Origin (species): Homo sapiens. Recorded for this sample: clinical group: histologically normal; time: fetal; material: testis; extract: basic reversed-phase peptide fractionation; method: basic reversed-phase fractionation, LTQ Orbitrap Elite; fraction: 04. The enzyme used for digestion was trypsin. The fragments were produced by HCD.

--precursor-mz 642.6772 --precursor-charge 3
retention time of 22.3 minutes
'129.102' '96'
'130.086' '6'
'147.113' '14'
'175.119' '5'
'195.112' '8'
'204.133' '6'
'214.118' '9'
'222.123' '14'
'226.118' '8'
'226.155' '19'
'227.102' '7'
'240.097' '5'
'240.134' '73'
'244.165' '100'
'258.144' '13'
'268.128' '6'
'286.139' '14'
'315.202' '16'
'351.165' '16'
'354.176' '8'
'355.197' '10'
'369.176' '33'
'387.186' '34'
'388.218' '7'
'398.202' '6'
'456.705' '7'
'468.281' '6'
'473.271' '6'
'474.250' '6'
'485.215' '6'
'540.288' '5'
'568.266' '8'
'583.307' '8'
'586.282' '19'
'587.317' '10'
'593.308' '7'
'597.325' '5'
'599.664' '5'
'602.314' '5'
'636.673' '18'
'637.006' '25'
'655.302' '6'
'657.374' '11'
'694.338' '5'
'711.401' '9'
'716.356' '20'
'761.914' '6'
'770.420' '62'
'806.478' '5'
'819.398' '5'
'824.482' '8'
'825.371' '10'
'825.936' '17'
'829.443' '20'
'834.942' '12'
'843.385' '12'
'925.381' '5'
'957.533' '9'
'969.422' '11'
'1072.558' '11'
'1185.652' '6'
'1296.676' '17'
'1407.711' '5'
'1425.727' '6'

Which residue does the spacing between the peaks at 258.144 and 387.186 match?
The interval measures 129.042 and matches glutamate (E), residue mass 129.043.

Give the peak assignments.
* 147.113 = y1
* 244.165 = y2
* 315.202 = y3
* 473.271 = y5
* 587.317 = y6
* 716.356 = y7
* 829.443 = y8
* 957.533 = y9
* 1072.558 = y10
* 1185.652 = y11
* 657.374 = y12++
* 770.420 = y14++
* 834.942 = y15++
* 599.664 = y16+++
* 258.144 = b2
* 387.186 = b3
* 129.102 = y1-H2O
* 130.086 = y1-NH3
* 226.155 = y2-H2O
* 761.914 = y14-NH3++
* 825.936 = y15-H2O++
* 240.134 = b2-H2O
* 369.176 = b3-H2O
* 540.288 = b9-H2O++
* 597.325 = b10-NH3++
* 636.673 = precursor-H2O+++
* 637.006 = precursor-NH3+++
* 227.102 = int EP
* 355.197 = int KEP
* 468.281 = int PEKL
* 583.307 = int PEKLD
* 711.401 = int PEKLDK

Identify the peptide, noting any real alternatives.
EKEPEKLDKLENSAAPK, confident, 99%